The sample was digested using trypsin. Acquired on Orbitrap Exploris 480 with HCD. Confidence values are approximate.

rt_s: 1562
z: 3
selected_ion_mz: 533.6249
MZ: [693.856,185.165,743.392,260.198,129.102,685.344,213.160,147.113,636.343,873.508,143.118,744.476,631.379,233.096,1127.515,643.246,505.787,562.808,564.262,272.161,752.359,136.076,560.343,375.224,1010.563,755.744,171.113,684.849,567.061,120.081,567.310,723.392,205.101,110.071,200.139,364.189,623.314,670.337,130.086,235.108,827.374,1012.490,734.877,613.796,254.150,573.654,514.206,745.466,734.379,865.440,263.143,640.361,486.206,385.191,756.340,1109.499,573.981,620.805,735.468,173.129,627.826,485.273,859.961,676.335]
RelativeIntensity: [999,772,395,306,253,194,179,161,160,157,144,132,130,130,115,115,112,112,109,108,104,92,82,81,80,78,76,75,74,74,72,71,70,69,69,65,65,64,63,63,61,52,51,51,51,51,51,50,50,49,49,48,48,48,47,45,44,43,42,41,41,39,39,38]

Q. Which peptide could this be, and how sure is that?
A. LVDFNHELAGKDLK (very high)

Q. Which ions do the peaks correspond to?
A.
110.07  immonium H
120.08  immonium F
129.10  y(1)-H2O
130.09  y(1)-NH3
147.11  y(1)
185.17  a(2)
213.16  b(2)
260.20  y(2)
272.16  y(5)-NH3++
375.22  y(3)
505.79  y(9)++
514.21  int. DFNH
560.34  y(5)
562.81  y(10)++
627.83  y(11)-NH3++
631.38  y(6)
636.34  y(11)++
670.34  b(12)++
684.85  y(12)-H2O++
685.34  y(12)-NH3++
693.86  y(12)++
734.38  y(13)-H2O++
734.88  y(13)-NH3++
743.39  y(13)++
873.51  y(8)
1010.56  y(9)

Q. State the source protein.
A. peptidylprolyl isomerase (slyD, Q6LZQ2, Methanococcus maripaludis), residues 126 to 139.

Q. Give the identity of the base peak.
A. m/z 693.856 represents y(12)++, namely the last 12 residues (DFNHELAGKDLK), charge 2+.

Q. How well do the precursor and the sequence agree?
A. Error in ppm: +4.0 (calculated m/z 533.6227).

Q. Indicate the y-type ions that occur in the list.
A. y1, y2, y3, y5, y6, y8, y9, y10, y11, y12 and y13.